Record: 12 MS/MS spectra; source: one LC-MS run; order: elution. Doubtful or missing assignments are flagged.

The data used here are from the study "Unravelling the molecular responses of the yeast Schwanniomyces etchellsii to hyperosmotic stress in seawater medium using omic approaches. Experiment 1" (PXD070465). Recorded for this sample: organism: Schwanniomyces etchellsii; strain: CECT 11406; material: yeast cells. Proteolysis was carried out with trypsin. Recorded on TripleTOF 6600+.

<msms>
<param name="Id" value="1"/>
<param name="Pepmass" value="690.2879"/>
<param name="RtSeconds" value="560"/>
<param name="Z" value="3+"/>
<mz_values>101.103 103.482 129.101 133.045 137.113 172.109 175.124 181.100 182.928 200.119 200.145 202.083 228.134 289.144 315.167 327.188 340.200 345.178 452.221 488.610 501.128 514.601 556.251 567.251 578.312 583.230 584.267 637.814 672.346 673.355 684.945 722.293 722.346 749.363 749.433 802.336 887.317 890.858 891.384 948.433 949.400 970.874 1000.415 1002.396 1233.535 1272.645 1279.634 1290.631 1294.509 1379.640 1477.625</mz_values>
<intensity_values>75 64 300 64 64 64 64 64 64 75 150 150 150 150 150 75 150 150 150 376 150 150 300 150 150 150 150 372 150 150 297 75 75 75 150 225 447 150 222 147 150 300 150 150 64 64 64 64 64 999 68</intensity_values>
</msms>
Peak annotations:
452.221,y3+
567.251,y4+
887.317,y6+
1000.415,y7+
1477.625,y11+
970.874,y15++
890.858,b14++
133.045,C(cam) immonium
Interpretation: KC[Carbamidomethyl]SESGKEYLC[Carbamidomethyl]C[Carbamidomethyl]DYNR
Match probability: 0.90
Theoretical neutral mass: 2067.8448 Da; Bonds covered: 7 of 15; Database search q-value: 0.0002; Precursor neutral mass: 2067.842 Da; Order not fixed by the main ion series: C2-S5, G6-Y9, N15-R16

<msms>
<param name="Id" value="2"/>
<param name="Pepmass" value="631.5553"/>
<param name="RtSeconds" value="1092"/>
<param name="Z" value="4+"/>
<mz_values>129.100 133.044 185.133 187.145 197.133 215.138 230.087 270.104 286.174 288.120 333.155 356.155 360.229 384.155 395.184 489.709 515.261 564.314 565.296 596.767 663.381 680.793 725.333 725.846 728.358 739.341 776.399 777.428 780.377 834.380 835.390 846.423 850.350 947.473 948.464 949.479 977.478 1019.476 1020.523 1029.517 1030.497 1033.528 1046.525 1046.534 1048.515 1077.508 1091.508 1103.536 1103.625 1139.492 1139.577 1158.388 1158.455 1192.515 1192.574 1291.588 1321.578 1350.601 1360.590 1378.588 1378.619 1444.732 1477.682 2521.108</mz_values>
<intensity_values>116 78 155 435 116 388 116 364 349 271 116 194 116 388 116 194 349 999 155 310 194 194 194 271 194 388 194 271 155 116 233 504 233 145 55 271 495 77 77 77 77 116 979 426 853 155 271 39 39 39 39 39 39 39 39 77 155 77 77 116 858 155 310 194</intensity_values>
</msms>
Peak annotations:
360.229,y3+
564.314,y5+
663.381,y6+
777.428,y7+
949.479,y9+
1046.525,y10+
1477.682,b13+
739.341,b13++
1029.517,y10-NH3+
515.261,y10-NH3++
Interpretation: SVEM[Oxidation]HHEQLAEGLPGDNVGFNVK
Match probability: 0.90
Theoretical neutral mass: 2522.1860 Da; Bonds covered: 6 of 22; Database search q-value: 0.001; Precursor neutral mass: 2522.192 Da; Order not fixed by the main ion series: S1-L13, G15-D16, G19-F20, N21-K23

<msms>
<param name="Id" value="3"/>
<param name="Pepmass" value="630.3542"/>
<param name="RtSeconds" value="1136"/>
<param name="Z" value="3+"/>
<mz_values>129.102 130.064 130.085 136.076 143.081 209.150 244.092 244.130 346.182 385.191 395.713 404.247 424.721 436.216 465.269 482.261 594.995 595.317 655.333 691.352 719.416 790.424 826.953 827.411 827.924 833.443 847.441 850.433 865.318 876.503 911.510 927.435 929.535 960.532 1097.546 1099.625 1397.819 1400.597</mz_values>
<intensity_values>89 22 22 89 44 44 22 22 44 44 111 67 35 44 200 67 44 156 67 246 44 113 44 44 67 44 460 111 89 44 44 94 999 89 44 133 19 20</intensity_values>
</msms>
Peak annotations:
404.247,y3+
929.535,y8+
465.269,y8++
1099.625,y10+
1397.819,y14+
826.953,y17++
876.503,y18++
691.352,b8+
346.182,b8++
790.424,b9+
395.713,b9++
847.441,b10+
960.532,b11+
129.102,y1-H2O+
130.085,y1-NH3+
911.510,y8-H2O+
143.081,int AA
655.333,int PLSDIE
Interpretation: HVSPAGAAVGIPLSDIEKK
Match probability: 0.70
Other possibilities: HVSPAGAAVGLPLSDLEKK (confidence 0.20)
Mass alone cannot separate the I and L versions.
Precursor neutral mass: 1888.041 Da

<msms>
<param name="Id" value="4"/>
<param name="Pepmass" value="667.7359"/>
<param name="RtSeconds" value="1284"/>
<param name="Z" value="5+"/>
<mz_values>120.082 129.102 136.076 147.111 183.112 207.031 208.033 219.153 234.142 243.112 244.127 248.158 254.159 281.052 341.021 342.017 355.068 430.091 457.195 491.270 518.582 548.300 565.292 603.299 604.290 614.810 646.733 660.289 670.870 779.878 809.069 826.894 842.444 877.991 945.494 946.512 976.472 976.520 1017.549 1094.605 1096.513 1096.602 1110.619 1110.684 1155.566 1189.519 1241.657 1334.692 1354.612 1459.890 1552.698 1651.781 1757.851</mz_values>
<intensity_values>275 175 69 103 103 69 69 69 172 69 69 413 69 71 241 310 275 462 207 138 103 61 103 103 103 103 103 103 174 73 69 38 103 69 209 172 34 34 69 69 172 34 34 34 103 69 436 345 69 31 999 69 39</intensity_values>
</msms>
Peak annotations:
147.111,y1+
234.142,y2+
1096.513,y9+
1354.612,y11+
1552.698,y13+
1651.781,y14+
254.159,b2+
1094.605,b10+
1241.657,b11+
670.870,b12++
842.444,b15++
129.102,y1-H2O+
457.195,int PTEE
120.082,F immonium
136.076,Y immonium
Interpretation: RPDKANAIDLFVTNQVPTEEPEKSEYESK
Match probability: 0.90
Theoretical neutral mass: 3333.6365 Da; Bonds covered: 10 of 28; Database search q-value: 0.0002; Precursor neutral mass: 3333.643 Da; Order not fixed by the main ion series: R1-P2, D3-L10, T13-Q15, P17-T18, P21-E27

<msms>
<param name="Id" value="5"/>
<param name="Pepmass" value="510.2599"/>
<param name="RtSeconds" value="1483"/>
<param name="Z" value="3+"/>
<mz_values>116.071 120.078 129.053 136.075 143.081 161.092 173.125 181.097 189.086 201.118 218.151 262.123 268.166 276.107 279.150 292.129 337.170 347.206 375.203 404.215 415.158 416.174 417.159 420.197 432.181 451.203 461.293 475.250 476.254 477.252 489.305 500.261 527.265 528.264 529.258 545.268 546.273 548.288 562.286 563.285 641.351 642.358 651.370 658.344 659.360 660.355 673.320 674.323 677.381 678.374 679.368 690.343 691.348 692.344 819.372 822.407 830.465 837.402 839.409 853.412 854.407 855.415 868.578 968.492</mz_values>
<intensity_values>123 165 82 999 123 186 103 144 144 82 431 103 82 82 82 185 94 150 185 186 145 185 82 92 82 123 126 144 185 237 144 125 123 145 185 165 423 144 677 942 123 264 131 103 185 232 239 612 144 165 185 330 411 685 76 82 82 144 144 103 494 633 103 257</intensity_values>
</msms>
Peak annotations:
218.151,y2+
404.215,y4+
189.086,b2+
563.285,b6+
432.181,b5-H2O+
545.268,b6-H2O+
161.092,a2+
375.203,int GFGL
120.078,F immonium
136.075,Y immonium
Interpretation: STGFGLVYNSVADAK
Match probability: 0.85
Theoretical neutral mass: 1527.7569 Da; Bonds covered: 4 of 14; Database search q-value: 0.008; Precursor neutral mass: 1527.758 Da; Order not fixed by the main ion series: S1-T2, G3-L6, V7-V11, A12-D13, A14-K15

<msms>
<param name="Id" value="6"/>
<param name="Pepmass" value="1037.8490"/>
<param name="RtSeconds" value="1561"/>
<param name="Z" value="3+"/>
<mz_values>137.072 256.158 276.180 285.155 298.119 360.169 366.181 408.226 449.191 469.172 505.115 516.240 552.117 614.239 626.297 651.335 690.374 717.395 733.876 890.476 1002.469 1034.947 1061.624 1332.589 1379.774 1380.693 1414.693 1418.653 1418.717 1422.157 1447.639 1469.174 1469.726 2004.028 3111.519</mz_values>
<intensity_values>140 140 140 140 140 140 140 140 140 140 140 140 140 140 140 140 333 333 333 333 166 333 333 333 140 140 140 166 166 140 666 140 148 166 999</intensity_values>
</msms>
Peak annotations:
1002.469,y8+
1332.589,y11+
1447.639,y12+
1418.717,y25++
690.374,b12++
890.476,b16++
3111.519,p+
285.155,int IGN
366.181,int VHE
Interpretation: FKVNQIGNIVHESVVDSQDEENNELVR
Match probability: 0.60
Precursor neutral mass: 3110.525 Da

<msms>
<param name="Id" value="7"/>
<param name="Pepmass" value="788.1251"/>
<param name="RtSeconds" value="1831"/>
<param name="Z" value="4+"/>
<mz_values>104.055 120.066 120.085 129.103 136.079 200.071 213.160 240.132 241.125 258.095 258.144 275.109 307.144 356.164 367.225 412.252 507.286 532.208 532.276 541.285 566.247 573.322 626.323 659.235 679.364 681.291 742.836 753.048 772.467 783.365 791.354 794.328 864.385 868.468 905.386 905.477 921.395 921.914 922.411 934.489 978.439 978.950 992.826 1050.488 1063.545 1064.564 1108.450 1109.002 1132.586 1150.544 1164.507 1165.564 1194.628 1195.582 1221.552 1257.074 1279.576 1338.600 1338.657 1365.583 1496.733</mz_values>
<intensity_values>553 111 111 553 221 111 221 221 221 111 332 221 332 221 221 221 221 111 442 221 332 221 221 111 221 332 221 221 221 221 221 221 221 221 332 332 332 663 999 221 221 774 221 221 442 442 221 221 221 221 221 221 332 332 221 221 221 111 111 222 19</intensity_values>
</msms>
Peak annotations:
307.144,y2+
566.247,y4+
922.411,y7+
1050.488,y8+
1365.583,y11+
864.385,y14++
921.914,y15++
978.439,y16++
258.144,b3+
1063.545,b10+
532.276,b10++
129.103,y1-H2O+
275.109,y4-NH3++
905.386,y7-NH3+
240.132,b3-H2O+
104.055,M immonium
Interpretation: GTVLLHNAQEMLDFSKGEEQQLDQMC[Carbamidomethyl]K
Match probability: 0.90
Theoretical neutral mass: 3148.4628 Da; Bonds covered: 10 of 26; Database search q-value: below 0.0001; Precursor neutral mass: 3148.471 Da; Order not fixed by the main ion series: G1-V3, L4-E10, F14-K16, G17-E19, Q21-D23, Q24-M25, C26-K27

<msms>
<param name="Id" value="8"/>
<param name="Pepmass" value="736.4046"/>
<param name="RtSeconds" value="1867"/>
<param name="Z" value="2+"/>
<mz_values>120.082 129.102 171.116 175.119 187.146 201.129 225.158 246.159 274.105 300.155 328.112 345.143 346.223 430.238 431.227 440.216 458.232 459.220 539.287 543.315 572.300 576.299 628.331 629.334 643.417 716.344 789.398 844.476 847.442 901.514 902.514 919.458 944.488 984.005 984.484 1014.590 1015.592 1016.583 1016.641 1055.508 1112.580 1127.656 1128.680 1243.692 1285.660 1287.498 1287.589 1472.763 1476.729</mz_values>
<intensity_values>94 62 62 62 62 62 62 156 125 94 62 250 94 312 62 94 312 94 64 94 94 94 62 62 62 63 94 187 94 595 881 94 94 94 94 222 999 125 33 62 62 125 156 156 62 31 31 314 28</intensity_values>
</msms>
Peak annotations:
175.119,y1+
246.159,y2+
844.476,y8+
901.514,y9+
1014.590,y10+
1127.656,y11+
345.143,b4+
458.232,b5+
628.331,b7+
440.216,b5-H2O+
274.105,int SAD
300.155,int ADI
Interpretation: ASADILGSDLLAVAR
Match probability: 0.90
Theoretical neutral mass: 1470.8042 Da; Bonds covered: 6 of 14; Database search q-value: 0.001; Precursor neutral mass: 1470.795 Da; Order not fixed by the main ion series: A1-D4, S8-V13

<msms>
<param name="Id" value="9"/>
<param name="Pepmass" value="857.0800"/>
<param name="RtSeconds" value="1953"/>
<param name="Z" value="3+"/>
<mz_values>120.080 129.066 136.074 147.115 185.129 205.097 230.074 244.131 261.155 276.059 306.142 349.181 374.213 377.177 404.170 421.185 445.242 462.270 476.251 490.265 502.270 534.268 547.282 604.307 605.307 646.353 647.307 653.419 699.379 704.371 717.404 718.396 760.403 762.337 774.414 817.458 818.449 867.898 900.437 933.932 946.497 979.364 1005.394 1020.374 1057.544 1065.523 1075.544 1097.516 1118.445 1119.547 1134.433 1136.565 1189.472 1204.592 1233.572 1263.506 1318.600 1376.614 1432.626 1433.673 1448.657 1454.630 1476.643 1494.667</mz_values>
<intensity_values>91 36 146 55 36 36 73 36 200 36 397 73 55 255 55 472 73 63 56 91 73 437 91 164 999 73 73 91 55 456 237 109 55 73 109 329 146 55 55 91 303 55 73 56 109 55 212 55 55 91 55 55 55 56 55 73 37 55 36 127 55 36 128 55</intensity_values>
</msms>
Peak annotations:
147.115,y1+
261.155,y2+
421.185,y3+
534.268,y4+
605.307,y5+
704.371,y6+
817.458,y7+
946.497,y8+
1075.544,y9+
1204.592,y10+
1433.673,y12+
306.142,b3+
377.177,b4+
490.265,b5+
547.282,b6+
604.307,b7+
717.404,b8+
774.414,b9+
1065.523,b12+
1136.565,b13+
1494.667,b16+
244.131,y2-NH3+
1057.544,y9-H2O+
699.379,b8-H2O+
1233.572,b14-H2O+
462.270,a5+
185.129,int AL
205.097,int GF
230.074,int DN
120.080,F immonium
136.074,Y immonium
Interpretation: AAYALGGLGSGFADNEEELVALC[Carbamidomethyl]NK
Match probability: 0.99
Theoretical neutral mass: 2568.2166 Da; Bonds covered: 19 of 24; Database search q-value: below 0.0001; Precursor neutral mass: 2568.218 Da; Order not fixed by the main ion series: A1-Y3, S10-F12, D14-N15

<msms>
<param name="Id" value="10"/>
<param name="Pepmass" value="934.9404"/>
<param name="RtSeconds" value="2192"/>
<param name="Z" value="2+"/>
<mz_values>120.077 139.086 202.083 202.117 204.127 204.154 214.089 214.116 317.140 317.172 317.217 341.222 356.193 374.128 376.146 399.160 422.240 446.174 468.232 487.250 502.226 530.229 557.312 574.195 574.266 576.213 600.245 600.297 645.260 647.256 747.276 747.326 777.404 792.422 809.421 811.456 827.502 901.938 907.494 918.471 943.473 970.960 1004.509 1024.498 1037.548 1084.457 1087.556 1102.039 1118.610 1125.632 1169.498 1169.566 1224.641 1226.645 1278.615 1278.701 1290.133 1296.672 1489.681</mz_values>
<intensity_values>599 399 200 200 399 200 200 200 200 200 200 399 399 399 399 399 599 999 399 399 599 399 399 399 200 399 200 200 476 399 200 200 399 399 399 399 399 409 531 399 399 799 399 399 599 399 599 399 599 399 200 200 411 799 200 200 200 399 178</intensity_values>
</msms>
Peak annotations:
422.240,y4+
907.494,y9+
1224.641,y12+
374.128,b3+
645.260,b6+
1278.615,y13-NH3+
Interpretation: [Gln->pyro-Glu]-QDFAEATSEPGLAFAFGK
Match probability: 0.60
Precursor neutral mass: 1867.866 Da

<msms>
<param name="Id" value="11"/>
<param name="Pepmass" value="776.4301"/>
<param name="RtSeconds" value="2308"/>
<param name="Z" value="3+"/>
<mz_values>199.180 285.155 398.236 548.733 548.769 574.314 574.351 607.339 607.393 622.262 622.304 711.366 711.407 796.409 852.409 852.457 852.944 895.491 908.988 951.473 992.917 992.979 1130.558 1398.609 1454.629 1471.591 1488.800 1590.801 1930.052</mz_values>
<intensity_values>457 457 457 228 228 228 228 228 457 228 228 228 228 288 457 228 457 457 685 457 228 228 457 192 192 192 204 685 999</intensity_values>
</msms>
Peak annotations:
574.314,y5+
711.366,y6+
895.491,y8+
1590.801,y15+
852.457,y16++
908.988,y17++
1930.052,y18+
285.155,b3+
398.236,b4+
607.393,b6-NH3+
Interpretation: LNGLIIIGGFEGFTALHQLDAK
Match probability: 0.90
Theoretical neutral mass: 2326.2685 Da; Bonds covered: 8 of 21; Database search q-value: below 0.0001; Precursor neutral mass: 2326.268 Da; Order not fixed by the main ion series: L1-G3, G8-T14, A15-L16, Q18-K22

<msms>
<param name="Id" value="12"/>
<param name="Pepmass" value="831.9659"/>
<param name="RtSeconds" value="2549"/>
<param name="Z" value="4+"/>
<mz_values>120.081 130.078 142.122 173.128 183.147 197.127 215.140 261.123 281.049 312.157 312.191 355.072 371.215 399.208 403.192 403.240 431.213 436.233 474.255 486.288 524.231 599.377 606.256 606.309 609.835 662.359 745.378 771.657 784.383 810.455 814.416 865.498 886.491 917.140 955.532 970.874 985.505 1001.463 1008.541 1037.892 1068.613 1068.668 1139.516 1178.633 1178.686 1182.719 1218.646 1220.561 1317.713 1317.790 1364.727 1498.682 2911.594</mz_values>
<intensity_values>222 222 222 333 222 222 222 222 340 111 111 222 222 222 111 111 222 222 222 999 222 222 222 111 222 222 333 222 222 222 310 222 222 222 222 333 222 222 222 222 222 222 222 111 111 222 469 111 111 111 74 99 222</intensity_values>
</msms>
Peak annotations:
486.288,y4+
599.377,y5+
955.532,y8+
1068.613,y9+
865.498,y14++
970.874,y24+++
215.140,b2+
1008.541,b17++
197.127,b2-H2O+
431.213,int TSIE
Interpretation: ITSIEEIYLHSLPVKEYQIIDQLLPELK
Match probability: 0.90
Theoretical neutral mass: 3323.8268 Da; Bonds covered: 8 of 27; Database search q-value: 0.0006; Precursor neutral mass: 3323.834 Da; Order not fixed by the main ion series: I1-T2, S3-I4, E5-V14, K15-Y17, Q18-I19, D21-L23, P25-K28